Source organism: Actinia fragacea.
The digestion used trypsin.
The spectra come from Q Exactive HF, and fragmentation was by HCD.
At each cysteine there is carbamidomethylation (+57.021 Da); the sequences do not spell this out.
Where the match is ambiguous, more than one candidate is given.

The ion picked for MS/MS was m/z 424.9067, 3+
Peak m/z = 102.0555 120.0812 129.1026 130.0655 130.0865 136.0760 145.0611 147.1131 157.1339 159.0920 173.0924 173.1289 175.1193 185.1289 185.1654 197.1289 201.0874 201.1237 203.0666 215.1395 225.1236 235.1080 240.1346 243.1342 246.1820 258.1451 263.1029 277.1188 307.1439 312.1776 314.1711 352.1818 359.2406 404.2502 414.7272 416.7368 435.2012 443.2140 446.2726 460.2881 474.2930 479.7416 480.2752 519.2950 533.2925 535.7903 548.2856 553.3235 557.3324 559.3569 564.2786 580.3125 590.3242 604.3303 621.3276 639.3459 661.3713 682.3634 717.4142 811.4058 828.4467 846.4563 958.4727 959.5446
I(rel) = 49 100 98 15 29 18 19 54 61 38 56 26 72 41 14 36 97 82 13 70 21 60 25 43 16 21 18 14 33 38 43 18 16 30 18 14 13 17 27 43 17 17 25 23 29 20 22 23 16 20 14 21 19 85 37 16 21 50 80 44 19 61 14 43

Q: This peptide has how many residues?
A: It contains 11 residues.

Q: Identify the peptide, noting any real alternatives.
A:
  IAELELAEKEK (prob. 99%)

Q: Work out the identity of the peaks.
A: 147.1131 is y1; 404.2502 is y3; 533.2925 is y4; 604.3303 is y5; 717.4142 is y6; 846.4563 is y7; 959.5446 is y8; 480.2752 is y8 2+; 580.3125 is y10 2+; 185.1289 is b2; 314.1711 is b3; 129.1026 is y1-H2O; 130.0865 is y1-NH3; 258.1451 is y2-H2O; 828.4467 is y7-H2O; 414.7272 is y7-H2O 2+; 535.7903 is y9-H2O 2+; 157.1339 is a2; 443.2140 is int AELE; 102.0555 is imm E
Likely co-fragmented peptide: LSDFEEQIHR, 3+, precursor 425.21. Ions: 175.1193 is y1; 201.1237 is b2; 312.1776 is y2; 553.3235 is y4; 682.3634 is y5; 811.4058 is y6; 958.4727 is y7